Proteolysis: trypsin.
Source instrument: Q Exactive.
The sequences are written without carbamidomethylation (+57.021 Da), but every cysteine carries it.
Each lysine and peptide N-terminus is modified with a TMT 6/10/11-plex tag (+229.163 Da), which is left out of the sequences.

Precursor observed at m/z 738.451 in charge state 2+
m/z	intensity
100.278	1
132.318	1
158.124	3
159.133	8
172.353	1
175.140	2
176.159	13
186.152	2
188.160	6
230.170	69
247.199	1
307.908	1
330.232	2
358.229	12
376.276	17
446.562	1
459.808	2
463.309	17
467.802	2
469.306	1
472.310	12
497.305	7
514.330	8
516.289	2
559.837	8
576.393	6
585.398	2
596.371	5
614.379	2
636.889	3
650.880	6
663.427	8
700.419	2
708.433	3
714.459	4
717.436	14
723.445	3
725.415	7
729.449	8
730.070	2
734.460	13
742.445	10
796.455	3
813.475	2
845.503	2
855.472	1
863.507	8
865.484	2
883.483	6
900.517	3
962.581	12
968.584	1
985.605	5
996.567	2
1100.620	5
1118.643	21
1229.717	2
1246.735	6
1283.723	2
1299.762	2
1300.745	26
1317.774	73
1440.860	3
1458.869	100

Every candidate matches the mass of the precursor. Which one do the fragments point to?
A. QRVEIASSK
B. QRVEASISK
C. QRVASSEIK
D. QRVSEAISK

(B)
b and y ions that find a matching peak: 10 for A, 14 for B, 7 for C and 11 for D.

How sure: confident, 99%
Peak assignments: 230.17 [tag ion]; 376.28 [y1]; 463.31 [y2]; 717.44 [y5-17]; 734.46 [y5]; 358.23 [b1]; 962.58 [y7]; 742.45 [b4]; 559.84 [y8^2]; 514.33 [b2]; 863.51 [y6]; 663.43 [y4]; 729.45 [parent-18^2]; 725.42 [b4-17]; 497.31 [b2-17]; 883.48 [b6-17]; 576.39 [y3]; 1100.62 [b8]; 596.37 [b3-17]; 796.46 [b5-17]; 900.52 [b6]; 845.50 [y6-18]; 330.23 [a1]; 813.48 [b5]; 996.57 [b7-17]; 585.40 [a3]